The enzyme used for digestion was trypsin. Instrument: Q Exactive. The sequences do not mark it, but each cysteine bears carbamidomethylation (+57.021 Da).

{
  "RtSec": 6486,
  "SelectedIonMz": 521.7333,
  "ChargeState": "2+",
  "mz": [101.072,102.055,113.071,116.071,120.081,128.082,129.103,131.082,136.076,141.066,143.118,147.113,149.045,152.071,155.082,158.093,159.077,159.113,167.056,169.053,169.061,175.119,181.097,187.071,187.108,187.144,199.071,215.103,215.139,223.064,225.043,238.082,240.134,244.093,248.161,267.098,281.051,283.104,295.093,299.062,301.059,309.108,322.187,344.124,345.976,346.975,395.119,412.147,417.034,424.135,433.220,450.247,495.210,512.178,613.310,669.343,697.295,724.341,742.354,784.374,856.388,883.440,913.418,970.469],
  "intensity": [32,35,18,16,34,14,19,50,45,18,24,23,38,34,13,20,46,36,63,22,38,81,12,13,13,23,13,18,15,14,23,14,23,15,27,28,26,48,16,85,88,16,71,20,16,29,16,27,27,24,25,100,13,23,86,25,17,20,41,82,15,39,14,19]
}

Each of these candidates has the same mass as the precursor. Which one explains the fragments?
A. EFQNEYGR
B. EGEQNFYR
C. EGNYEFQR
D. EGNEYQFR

D, which is EGNEYQFR. Matching the b and y ions to the spectrum gives 2 for A, 4 for B, 6 for C and 8 for D.

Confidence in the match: 99%
Interpreted peaks: 101.072 is Q immonium, 102.055 is a1, 120.081 is F immonium, 136.076 is Y immonium, 158.093 is y1-17, 159.077 is a2, 169.061 is b2-18, 175.119 is y1, 187.071 is b2, 283.104 is b3-18, 322.187 is y2, 412.147 is b4-18, 433.220 is y3-17, 450.247 is y3, 613.310 is y4, 724.341 is y5-18, 742.354 is y5, 856.388 is y6, 913.418 is y7